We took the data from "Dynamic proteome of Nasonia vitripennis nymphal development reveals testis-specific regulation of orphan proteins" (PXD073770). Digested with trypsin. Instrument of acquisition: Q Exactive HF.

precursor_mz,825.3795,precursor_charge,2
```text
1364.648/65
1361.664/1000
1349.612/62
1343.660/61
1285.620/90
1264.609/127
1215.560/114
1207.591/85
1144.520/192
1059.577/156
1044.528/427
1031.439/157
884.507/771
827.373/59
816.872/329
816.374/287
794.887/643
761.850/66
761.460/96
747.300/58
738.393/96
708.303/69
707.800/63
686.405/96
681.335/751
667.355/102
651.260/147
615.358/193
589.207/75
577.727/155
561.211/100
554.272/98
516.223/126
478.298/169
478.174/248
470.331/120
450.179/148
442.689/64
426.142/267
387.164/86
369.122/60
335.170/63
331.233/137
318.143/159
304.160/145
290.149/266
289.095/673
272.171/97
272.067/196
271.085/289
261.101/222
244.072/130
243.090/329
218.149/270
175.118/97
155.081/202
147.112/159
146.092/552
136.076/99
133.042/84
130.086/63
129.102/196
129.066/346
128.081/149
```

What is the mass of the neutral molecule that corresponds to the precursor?
The expression (m/z − 1.00728) × 2 evaluates to 1648.744 Da.

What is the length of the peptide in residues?
The peptide has 14 residues.

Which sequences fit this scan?
QC[+57.0215]PGYC[+57.0215]PTAHFIAK
Probability: 99%

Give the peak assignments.
  1361.664 y12
  681.335 y12 2+
  289.095 b2
  1044.528 y9
  816.872 parent-NH3 2+
  271.085 b2-H2O
  816.374 parent-H2O 2+
  218.149 y2
  426.142 b4-NH3
  478.174 int C[+57.0215]PGY
  261.101 a2
  155.081 int PG
  272.067 b2-NH3
  129.102 y1-H2O
  615.358 y5
  478.298 y4
  318.143 int PGY
  147.112 y1
  577.727 b10-H2O 2+
  651.260 b11-H2O 2+
  331.233 y3
  1264.609 y11
  667.355 int PTAHFI
  136.076 imm. Y
  554.272 int PTAHF
  1207.591 y10
  133.042 imm. C(cam)
  589.207 b5-NH3
  708.303 b12-H2O 2+ 13C
  130.086 y1-NH3
  707.800 b12-H2O 2+
  1343.660 y12-H2O
  369.122 b3-NH3

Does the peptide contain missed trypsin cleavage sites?
No, none.

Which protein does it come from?
non-specific serine/threonine protein kinase (A0A7M7T6N7), residues 6763 to 6776 (other genes whose proteins hold it: 9).